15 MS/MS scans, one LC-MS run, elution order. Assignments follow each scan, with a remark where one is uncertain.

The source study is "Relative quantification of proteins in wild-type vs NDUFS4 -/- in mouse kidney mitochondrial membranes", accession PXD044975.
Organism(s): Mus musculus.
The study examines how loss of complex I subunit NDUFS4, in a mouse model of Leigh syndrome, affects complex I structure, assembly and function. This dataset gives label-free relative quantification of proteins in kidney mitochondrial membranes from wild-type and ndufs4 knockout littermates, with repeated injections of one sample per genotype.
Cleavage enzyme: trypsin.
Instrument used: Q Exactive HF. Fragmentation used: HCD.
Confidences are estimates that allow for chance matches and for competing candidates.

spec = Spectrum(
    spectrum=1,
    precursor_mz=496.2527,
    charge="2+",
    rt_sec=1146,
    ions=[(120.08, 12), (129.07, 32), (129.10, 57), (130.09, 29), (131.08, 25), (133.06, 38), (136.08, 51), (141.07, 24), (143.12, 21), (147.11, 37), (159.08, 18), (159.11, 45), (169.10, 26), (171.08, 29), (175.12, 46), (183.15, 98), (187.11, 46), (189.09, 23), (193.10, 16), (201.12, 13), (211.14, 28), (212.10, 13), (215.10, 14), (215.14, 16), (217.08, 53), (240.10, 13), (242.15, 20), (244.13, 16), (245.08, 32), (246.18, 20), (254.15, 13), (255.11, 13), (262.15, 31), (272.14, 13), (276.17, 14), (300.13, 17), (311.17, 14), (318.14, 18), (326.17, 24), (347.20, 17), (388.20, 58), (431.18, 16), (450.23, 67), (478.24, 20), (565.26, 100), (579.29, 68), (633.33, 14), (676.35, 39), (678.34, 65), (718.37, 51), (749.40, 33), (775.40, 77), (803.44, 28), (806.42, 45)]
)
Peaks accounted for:
ion	m/z
y1 +R	175.12
y2 +T	276.17
y3 +A	347.20
y4 +M	478.24
y5 +T	579.29
y7 +GI	749.40
y8 +G	806.42
b5	300.13
a5	272.14
First choice: GGAGGITMATR - 90%
Calculated monoisotopic mass: 990.4917 Da
Error: -0.8 ppm
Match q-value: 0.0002

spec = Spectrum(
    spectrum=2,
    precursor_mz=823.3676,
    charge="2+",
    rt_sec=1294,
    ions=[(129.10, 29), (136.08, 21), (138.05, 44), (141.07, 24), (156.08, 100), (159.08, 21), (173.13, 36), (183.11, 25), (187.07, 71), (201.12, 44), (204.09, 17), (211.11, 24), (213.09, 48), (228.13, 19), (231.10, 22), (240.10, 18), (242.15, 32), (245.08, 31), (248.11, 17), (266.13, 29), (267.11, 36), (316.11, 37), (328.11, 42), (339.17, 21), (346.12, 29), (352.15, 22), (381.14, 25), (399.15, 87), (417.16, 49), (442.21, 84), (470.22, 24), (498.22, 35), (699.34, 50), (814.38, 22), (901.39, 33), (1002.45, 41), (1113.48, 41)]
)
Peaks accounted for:
ion	m/z
y1 +H	156.08
y4 +SAQ	442.21
y7 +GSI	699.34
y8 +D	814.38
y9 +S	901.39
y10 +T	1002.45
b2 +AD	187.07
b3 +E	316.11
b4 +T	417.16
y2-H2O	266.13
y2-NH3	267.11
y11-NH3	1113.48
b4-H2O	399.15
b5-H2O	498.22
a2	159.08
int. TV-CO	173.13
int. TV-H2O	183.11
int. TV	201.12
int. ET-H2O	213.09
int. VQ	228.13
int. ET	231.10
int. DE	245.08
int. DET-H2O	328.11
int. DET	346.12
First choice: ADETVQTSDGSISAQH - 99%
Calculated monoisotopic mass: 1644.7227 Da
Error: -1.3 ppm
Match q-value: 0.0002

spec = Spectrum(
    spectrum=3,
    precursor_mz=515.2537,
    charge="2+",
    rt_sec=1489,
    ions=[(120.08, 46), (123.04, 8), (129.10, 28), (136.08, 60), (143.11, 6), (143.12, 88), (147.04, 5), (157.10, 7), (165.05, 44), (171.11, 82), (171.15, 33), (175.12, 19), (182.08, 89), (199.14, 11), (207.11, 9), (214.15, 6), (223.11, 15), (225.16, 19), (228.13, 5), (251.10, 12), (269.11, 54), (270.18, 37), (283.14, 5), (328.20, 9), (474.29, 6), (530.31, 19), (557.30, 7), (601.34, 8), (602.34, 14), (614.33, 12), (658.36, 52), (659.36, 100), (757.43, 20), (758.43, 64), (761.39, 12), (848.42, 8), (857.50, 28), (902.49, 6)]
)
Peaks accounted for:
ion	m/z
y1 +Y	182.08
y2 +S	269.11
b6	557.30
b7 +G	614.33
b8 +F	761.39
b9 +S	848.42
y2-H2O	251.10
immonium F	120.08
immonium Y	136.08
First choice: KTGQAAGFSY - 85% / other - 15%
Calculated monoisotopic mass: 1028.4927 Da
Error: +0.1 ppm
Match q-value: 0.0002

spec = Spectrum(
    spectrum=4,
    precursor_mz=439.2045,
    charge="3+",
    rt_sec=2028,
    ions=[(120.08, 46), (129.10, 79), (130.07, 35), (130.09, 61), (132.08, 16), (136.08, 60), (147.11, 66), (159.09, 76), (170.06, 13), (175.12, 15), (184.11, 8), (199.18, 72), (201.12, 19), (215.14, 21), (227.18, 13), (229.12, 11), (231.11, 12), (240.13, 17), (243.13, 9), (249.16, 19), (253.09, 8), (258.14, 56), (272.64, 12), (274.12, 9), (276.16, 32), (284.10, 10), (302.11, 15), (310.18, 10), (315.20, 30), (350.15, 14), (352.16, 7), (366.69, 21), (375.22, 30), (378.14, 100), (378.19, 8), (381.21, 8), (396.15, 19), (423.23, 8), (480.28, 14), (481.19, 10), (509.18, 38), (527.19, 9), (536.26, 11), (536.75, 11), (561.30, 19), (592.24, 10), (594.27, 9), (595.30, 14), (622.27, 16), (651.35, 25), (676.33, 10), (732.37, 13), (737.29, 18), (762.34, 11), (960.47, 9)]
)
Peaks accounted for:
ion	m/z
y1 +K	147.11
y2 +E	276.16
y3 +V	375.22
y4 +W	561.30
y5 +D	676.33
b3 +EEH	396.15
b4 +M	527.19
y1-H2O	129.10
y1-NH3	130.09
y2-H2O	258.14
y2-NH3++	130.07
y4-NH3++	272.64
b3-H2O	378.14
b4-H2O	509.18
b5-H2O	622.27
b6-H2O	737.29
int. ID-CO	201.12
int. ID	229.12
int. DW-CO	274.12
int. DW	302.11
immonium W	159.09
First choice: EEHMIDWVEK - 99%
Calculated monoisotopic mass: 1314.5914 Da
Error: +0.2 ppm
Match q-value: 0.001

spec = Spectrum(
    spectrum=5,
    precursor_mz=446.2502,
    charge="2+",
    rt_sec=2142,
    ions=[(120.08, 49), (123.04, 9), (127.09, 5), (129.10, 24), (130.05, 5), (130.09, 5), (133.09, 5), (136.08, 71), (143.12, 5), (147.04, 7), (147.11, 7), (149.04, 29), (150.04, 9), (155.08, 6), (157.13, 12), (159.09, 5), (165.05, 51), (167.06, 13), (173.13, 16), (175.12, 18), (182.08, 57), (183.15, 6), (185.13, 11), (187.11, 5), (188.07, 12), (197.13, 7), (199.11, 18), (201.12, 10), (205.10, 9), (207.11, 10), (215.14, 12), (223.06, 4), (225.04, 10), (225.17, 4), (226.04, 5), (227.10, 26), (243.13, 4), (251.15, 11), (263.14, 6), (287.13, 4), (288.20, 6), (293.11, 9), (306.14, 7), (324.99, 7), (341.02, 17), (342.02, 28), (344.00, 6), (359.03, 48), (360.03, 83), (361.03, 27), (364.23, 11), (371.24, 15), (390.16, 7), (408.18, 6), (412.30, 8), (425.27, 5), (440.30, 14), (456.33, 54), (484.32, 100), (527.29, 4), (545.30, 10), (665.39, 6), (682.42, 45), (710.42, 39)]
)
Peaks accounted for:
ion	m/z
y1 +Y	182.08
y3 +PE	408.18
b3 +RLT	371.24
b4 +L	484.32
b6 +PE	710.42
y2-H2O	293.11
y3-H2O	390.16
a4	456.33
a6	682.42
immonium Y	136.08
First choice: RLTLPEY - 50% / other - 50%

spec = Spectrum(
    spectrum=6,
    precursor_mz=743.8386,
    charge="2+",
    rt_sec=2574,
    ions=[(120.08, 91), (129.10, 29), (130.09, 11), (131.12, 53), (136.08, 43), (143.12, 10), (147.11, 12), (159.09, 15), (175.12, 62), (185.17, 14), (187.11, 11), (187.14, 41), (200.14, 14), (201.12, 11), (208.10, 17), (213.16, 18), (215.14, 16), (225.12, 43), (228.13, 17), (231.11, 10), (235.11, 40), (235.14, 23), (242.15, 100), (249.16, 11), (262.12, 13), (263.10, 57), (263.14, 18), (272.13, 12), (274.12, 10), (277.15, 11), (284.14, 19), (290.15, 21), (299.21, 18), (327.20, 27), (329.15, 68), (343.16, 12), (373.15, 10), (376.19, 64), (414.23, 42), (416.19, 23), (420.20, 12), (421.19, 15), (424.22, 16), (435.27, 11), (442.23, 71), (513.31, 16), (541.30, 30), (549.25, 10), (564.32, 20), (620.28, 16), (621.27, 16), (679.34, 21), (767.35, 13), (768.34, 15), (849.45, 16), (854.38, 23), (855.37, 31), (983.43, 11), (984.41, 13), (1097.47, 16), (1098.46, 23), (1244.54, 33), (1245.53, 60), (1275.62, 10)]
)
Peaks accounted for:
ion	m/z
y1 +R	175.12
y2 +N[Deamidated]	290.15
y3 +M	421.19
y5 +AE	621.27
y6 +F	768.34
y7 +S	855.37
y8 +E	984.41
y9 +N	1098.46
y10 +F	1245.53
b2 +IQ	242.15
b2-NH3	225.12
immonium F	120.08
First choice: IQFNESFAEMN[Deamidated]R - 70% / IQFN[Deamidated]ESFAEMNR - 15% / other - 15%
Localization is not certain.

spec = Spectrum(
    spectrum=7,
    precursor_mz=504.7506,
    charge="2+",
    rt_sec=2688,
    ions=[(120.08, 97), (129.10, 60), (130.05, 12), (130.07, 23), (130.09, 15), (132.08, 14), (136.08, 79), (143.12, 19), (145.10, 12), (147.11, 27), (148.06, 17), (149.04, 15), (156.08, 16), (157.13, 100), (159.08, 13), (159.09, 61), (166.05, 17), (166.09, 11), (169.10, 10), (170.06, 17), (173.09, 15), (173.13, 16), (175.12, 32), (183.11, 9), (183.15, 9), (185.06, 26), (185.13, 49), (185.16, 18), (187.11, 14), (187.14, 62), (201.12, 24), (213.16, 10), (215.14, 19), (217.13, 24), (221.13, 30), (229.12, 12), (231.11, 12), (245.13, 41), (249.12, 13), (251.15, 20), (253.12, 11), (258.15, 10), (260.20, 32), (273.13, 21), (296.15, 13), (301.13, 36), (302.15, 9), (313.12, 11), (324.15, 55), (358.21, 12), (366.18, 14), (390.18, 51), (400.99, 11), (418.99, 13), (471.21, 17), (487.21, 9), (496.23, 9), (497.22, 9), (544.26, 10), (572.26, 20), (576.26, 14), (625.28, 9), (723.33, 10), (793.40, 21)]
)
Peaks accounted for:
ion	m/z
y2 +YA	253.12
y3 +H	390.18
y4 +W	576.26
y5 +F	723.33
b2 +LA	185.13
a2	157.13
precursor-NH3++	496.23
int. FWH	471.21
int. WHY	487.21
int. TFWH	572.26
immonium F	120.08
immonium Y	136.08
immonium W	159.09
First choice: LATFWHYA - 70% / other - 30%

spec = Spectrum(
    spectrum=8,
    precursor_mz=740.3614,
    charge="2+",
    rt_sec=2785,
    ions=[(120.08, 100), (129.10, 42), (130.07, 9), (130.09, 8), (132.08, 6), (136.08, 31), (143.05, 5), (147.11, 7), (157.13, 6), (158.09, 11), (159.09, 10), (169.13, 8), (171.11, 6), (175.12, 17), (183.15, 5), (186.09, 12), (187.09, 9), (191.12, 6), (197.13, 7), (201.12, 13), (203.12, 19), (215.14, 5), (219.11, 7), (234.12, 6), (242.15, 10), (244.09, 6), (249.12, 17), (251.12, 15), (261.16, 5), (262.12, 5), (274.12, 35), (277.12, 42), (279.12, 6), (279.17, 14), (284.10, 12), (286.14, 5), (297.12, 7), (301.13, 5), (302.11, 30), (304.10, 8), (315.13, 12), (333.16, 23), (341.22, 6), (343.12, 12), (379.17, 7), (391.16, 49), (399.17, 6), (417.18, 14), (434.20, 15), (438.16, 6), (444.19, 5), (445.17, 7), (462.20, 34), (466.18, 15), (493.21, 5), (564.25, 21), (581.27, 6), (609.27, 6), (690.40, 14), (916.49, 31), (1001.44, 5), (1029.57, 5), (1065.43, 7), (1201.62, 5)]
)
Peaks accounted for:
ion	m/z
y1 +R	175.12
y6	690.40
y8 +PE	916.49
y9 +L	1029.57
y11 +GD	1201.62
b2 +FM	279.12
b5 +GDL	564.25
y1-NH3	158.09
a2	251.12
int. GDL	286.14
int. MGD	304.10
immonium F	120.08
immonium Y	136.08
First choice: FMGDLPEPVVYGR - 50% / other - 50%

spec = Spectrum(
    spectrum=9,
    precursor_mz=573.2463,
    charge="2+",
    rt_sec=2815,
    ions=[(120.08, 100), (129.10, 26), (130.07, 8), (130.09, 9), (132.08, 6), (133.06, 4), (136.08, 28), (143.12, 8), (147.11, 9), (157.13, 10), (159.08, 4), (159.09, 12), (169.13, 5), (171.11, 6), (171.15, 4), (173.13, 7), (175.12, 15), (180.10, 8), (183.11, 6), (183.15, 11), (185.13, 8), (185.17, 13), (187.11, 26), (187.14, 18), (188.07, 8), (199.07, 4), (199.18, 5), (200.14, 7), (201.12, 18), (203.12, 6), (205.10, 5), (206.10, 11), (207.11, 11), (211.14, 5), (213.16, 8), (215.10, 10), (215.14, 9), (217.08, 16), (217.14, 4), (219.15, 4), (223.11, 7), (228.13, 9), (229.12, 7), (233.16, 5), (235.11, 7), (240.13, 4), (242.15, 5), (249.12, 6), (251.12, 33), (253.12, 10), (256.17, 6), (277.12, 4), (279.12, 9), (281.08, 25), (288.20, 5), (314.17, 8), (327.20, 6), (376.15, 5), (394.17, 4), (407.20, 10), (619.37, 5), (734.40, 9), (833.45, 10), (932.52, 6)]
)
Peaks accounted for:
ion	m/z
y2 +M[Oxidation]D	281.08
y3 +L	394.17
b2 +MF	279.12
y2-CH4SO	217.08
y3-H2O	376.15
a2	251.12
immonium F	120.08
First choice: MFTSGIDLM[Oxidation]D - 30% / other - 70%

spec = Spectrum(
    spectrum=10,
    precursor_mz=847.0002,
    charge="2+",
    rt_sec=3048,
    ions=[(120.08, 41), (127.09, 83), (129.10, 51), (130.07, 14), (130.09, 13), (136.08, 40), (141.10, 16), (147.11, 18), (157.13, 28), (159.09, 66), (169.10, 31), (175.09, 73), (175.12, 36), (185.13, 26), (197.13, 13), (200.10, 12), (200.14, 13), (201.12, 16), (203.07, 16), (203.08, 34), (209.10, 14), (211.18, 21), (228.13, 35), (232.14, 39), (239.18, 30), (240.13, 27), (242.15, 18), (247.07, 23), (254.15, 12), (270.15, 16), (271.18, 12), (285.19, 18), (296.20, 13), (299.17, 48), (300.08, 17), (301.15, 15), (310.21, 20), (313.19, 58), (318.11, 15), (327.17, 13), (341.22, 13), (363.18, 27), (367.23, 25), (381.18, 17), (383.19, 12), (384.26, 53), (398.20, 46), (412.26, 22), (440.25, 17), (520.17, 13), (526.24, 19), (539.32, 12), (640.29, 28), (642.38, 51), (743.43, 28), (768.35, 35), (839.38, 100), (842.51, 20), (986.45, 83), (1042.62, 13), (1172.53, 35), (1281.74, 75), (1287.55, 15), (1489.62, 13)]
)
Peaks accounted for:
ion	m/z
y1 +K	147.11
y6	642.38
y7 +T	743.43
y8 +V	842.51
y10 +SL	1042.62
y13 +PAA	1281.74
b2 +AL	185.13
b4 +AG	313.19
b5 +V	412.26
y1-H2O	129.10
y1-NH3	130.09
a2	157.13
a4	285.19
a5	384.26
First choice: ALAGVPAASLVTPADVIK - 90%
Calculated monoisotopic mass: 1691.9822 Da
Error: +2.2 ppm
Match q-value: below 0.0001

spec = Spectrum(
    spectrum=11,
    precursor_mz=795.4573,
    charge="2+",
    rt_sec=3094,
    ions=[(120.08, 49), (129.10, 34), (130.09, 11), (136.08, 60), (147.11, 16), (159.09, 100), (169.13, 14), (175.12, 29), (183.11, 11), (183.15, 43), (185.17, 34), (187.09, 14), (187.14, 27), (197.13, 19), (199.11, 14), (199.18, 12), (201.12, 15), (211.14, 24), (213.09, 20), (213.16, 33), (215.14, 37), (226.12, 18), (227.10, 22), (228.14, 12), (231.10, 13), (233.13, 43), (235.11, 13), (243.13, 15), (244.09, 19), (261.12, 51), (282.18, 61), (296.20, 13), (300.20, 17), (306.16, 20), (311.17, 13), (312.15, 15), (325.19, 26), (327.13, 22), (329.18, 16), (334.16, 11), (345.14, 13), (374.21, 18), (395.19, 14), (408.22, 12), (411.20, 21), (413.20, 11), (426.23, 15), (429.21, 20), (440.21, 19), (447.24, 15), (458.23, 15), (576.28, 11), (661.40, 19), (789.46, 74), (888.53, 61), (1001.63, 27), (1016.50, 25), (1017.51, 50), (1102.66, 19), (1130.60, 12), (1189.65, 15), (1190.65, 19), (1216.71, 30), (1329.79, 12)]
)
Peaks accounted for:
ion	m/z
y1 +R	175.12
y5	661.40
y7 +GA	789.46
y8 +V	888.53
y10 +TL	1102.66
y11 +N	1216.71
y12 +I	1329.79
b2 +YP	261.12
b3 +I	374.21
a2	233.13
int. GAP	226.12
int. VGA	228.14
int. API	282.18
int. INT-H2O	311.17
int. PIN	325.19
int. INT	329.18
int. PINT	426.23
immonium Y	136.08
First choice: YPINTLVGAPIIYR - 99%
Calculated monoisotopic mass: 1588.8977 Da
Error: +1.5 ppm
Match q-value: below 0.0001

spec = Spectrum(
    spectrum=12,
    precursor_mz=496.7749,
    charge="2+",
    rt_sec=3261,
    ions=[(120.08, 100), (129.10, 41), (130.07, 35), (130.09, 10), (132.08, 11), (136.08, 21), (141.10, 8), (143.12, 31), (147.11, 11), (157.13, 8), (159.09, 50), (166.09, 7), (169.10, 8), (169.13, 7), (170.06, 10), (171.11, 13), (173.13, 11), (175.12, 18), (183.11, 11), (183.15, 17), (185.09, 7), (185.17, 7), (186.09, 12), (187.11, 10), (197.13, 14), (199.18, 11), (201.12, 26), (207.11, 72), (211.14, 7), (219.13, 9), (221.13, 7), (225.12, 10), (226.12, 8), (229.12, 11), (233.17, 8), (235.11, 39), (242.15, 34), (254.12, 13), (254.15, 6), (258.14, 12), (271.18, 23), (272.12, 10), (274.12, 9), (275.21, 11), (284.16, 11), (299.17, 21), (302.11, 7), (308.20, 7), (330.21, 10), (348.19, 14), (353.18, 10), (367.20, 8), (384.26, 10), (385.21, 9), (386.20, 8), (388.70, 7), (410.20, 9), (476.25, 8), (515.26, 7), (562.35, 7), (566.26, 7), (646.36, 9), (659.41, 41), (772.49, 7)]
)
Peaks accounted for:
ion	m/z
y2 +SL	219.13
b3 +INA	299.17
b6 +LSF	646.36
y2-H2O	201.12
y4-H2O	476.25
a3	271.18
immonium F	120.08
First choice: INALSFQSL - 35% / other - 65%

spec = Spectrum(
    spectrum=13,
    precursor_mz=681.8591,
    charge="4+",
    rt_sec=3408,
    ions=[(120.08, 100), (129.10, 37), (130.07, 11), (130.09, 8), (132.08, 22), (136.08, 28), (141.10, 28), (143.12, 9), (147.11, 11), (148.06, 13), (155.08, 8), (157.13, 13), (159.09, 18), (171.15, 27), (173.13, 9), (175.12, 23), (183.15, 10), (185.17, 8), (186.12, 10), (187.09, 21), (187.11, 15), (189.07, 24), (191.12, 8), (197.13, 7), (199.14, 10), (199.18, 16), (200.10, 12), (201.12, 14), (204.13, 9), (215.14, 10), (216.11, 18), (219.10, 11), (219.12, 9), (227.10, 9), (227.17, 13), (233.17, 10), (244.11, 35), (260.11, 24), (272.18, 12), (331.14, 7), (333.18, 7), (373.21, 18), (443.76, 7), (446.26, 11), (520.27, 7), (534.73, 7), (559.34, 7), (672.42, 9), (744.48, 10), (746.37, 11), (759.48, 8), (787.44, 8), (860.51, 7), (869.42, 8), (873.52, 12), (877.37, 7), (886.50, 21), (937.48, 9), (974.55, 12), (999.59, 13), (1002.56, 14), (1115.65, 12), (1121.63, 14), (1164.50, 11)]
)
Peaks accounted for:
ion	m/z
y1 +K	147.11
y3 +PE	373.21
y3++	187.11
y4 +F	520.27
y6 +PE	746.37
y1-H2O	129.10
y1-NH3	130.09
a2	272.18
immonium F	120.08
immonium Y	136.08
immonium W	159.09
First choice: LWEAGKLDLDLPVQHYVPEFPEK isolated at M+1 - 55% / other - 45%

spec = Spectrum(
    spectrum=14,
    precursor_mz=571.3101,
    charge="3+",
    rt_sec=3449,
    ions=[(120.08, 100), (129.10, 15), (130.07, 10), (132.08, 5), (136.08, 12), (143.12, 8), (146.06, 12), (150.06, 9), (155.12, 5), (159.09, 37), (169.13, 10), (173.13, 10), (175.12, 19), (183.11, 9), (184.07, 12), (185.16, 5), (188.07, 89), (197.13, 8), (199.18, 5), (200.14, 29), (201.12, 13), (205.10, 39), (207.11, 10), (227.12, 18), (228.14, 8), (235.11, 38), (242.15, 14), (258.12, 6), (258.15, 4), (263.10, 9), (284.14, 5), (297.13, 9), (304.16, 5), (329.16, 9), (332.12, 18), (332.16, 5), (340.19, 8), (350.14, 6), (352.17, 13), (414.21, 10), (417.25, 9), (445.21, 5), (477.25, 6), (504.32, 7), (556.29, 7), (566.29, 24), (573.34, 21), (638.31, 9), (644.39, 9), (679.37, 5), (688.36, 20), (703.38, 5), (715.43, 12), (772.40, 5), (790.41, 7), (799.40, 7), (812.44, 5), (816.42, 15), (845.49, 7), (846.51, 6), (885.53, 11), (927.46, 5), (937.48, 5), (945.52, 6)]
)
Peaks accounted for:
ion	m/z
y1 +R	175.12
y2 +E	304.16
y3 +L	417.25
y5 +GV	573.34
y6 +N[Deamidated]	688.36
y7 +Q	816.42
b2 +NL	228.14
b3 +W	414.21
b5 +AA	556.29
y7-NH3	799.40
y8-NH3	927.46
a2	200.14
int. AAV	242.15
int. WAA	329.16
immonium W	159.09
First choice: NLWAAVLQQN[Deamidated]GVLER - 99%
Calculated monoisotopic mass: 1710.9053 Da
Error: +1.8 ppm
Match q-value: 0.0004

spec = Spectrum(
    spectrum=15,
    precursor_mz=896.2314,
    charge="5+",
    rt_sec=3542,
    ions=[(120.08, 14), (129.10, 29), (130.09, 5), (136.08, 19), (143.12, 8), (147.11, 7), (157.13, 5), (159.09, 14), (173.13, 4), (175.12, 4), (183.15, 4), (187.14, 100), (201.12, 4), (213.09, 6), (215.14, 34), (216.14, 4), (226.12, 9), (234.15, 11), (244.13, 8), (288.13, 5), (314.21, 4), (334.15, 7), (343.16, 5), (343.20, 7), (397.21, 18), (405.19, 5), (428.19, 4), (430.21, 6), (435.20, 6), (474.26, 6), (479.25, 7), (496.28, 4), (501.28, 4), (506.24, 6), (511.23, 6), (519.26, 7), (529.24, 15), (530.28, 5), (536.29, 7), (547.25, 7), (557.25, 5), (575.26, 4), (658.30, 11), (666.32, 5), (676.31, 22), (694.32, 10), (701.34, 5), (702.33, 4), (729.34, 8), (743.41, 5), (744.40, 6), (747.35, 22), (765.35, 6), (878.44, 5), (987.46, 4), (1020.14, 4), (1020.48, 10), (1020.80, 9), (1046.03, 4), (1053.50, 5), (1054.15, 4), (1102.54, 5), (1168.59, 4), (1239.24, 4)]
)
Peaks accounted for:
ion	m/z
y1 +K	147.11
y2 +S	234.15
y3 +Y	397.21
y4 +V	496.28
y11++	701.34
y12+++ +D	506.24
y25+++	1020.14
b2 +TL	215.14
b3 +V	314.21
b6 +DKW	743.41
y1-H2O	129.10
y1-NH3	130.09
y2-H2O	216.14
y4-NH3	479.25
a2	187.14
int. TV-CO	173.13
int. TV	201.12
int. PD	213.09
int. PQ	226.12
int. DK	244.13
int. VDK	343.20
int. DKW	430.21
int. LDHY	529.24
immonium F	120.08
immonium Y	136.08
immonium W	159.09
y25+++ iso1	1020.48
First choice: TLVDKWPDFNTVVIRPQEEDMTDDLDHYNNTYLVYSK isolated at M+3 - 85% / other - 15%
Calculated monoisotopic mass: 4473.1111 Da
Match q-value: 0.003